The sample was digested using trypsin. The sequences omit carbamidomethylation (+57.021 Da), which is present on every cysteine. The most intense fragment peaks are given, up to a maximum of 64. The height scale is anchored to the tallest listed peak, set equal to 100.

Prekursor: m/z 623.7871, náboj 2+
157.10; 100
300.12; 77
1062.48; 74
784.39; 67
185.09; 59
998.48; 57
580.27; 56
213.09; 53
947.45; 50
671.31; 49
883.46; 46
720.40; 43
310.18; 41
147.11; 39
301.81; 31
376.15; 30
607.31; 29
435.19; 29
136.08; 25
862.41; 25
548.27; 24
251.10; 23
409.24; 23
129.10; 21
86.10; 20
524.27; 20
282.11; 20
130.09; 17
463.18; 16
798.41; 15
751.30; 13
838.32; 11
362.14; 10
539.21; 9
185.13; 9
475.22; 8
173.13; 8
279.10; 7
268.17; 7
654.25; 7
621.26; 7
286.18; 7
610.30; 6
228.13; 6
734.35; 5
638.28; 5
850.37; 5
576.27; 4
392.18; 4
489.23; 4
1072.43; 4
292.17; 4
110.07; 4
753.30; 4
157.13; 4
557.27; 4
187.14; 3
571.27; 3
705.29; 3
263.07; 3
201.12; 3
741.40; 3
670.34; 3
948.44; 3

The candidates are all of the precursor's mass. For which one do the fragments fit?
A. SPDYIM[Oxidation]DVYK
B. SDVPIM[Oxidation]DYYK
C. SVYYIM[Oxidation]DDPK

The answer is SPDYIM[Oxidation]DVYK, option A.

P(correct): 99%
Fragment annotation:
86.10  imm(L/I)
129.10  y1-H2O
130.09  y1-NH3
136.08  imm(Y)
147.11  y1
157.10  a2
185.09  b2
213.09  internal-PD
251.10  internal-DY-CO
263.07  internal-M[Oxidation]D
279.10  internal-DY
282.11  b3-H2O
292.17  y2-H2O
300.12  b3
310.18  y2
362.14  internal-M[Oxidation]DV
376.15  internal-PDY
392.18  internal-DYI
409.24  y3
435.19  a4
463.18  b4
475.22  internal-IM[Oxidation]DV
489.23  internal-PDYI
524.27  y4
539.21  internal-DYIM[Oxidation]
548.27  a5
571.27  y9-H2O²⁺
576.27  b5
580.27  y9²⁺
607.31  y5-CH4SO
671.31  y5
705.29  b6-H2O
720.40  y6-CH4SO
751.30  internal-PDYIM[Oxidation]D
784.39  y6
838.32  b7
883.46  y7-CH4SO
947.45  y7
998.48  y8-CH4SO
1062.48  y8
Another precursor seems to contribute: IATVGALSDM[Oxidation]PR/2 at m/z 623.82, with b2 185.13, b3 286.18, y5 621.26, y6 734.35, y8 862.41